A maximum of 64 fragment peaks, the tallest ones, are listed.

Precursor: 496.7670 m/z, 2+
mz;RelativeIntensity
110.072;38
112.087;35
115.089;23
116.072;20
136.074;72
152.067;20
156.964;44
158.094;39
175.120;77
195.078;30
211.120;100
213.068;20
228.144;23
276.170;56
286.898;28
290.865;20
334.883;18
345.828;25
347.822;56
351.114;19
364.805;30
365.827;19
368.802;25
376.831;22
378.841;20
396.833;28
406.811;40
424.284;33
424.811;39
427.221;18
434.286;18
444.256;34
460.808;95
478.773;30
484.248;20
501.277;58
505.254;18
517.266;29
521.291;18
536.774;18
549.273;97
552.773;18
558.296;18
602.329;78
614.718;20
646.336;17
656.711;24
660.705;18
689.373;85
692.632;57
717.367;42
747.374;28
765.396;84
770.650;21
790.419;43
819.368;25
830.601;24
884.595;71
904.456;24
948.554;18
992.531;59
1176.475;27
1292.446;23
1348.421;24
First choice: ARYTGPATR
Match probability: 0.99
Other contenders: none in contention
Modifications: none
Monoisotopic mass: 991.5199 Da
Share of listed intensity explained: 44%
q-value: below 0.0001
Protein: Small ribosomal subunit protein uS4 (rpsD, Q8NSV4)
Interpreted peaks: {"112.087": "immonium R-NH3", "136.074": "immonium Y", "158.094": "y1-NH3", "175.120": "y1", "211.120": "b2-NH3", "228.144": "b2", "276.170": "y2", "444.256": "y4", "484.248": "y5-NH3", "501.277": "y5", "549.273": "b5", "602.329": "y6", "646.336": "b6", "689.373": "a7", "717.367": "b7", "747.374": "y7-H2O", "765.396": "y7", "904.456": "y8-NH3", "992.531": "precursor"}

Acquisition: Sample source (organism): Corynebacterium glutamicum ATCC 13032. Experimental condition: strain: ATCC 13032; genotype: wild type; material: cells; medium: glucose minimal medium; time: late exponential phase; treatment: regular iron; dose: 36 µM iron. Digestion: trypsin. Instrument of acquisition: TripleTOF 6600.